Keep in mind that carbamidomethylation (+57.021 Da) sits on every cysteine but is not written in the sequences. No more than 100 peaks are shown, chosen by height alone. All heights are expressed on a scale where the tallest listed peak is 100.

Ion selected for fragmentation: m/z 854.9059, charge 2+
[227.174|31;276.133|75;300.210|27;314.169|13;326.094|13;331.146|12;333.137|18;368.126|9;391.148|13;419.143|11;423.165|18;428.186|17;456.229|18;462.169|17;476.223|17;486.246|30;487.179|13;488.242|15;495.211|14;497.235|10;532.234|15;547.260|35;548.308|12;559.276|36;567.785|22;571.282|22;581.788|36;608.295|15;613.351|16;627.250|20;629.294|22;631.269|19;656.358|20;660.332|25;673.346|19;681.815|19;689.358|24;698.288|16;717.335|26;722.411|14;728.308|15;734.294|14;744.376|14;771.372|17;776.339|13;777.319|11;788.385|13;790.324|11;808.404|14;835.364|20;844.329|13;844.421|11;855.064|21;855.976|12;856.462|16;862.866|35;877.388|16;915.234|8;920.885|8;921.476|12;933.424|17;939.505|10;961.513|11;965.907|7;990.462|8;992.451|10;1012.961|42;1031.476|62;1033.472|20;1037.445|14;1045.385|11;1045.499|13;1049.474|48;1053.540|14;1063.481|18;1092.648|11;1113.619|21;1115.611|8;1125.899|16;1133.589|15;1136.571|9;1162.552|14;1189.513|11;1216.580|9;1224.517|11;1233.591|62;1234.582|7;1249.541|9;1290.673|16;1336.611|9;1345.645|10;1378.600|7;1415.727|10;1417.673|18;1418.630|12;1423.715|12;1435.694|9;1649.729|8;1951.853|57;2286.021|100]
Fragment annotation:
y2 +WA	276.133
y6	660.332
b3 +AVC	331.146
b7	776.339
b8 +T	877.388
b10 +TA	1049.474
b11 +I	1162.552
b12 +A	1233.591
b10-18	1031.476
b12-17	1216.580
int(IAE)	314.169
int(VCM)	391.148
Hits: {"AVCMLSNTTAIAEAWA": "very likely, 85%"}
Calculated monoisotopic mass: 1707.7960 Da | Matched intensity: 19% | Cleavages seen: 7 of 15 | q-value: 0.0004 | Precursor neutral mass: 1707.797 Da | Specificity: one end was not made by the enzyme | Order taken from the database: A1-C3, M4-N7, T9-A10, E13-A14, W15-A16

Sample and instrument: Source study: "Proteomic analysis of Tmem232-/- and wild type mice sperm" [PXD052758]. The sample material stems from Mus musculus. Sample details: material: sperm from caudal epididymis; time: 8 weeks old; multiplexed genotypes: Tmem232 knockout and wild type. Proteolytic enzyme: trypsin. Instrument for these spectra: timsTOF Pro. Fragment peaks have been charge-reduced to 1+ wherever their charge could be determined.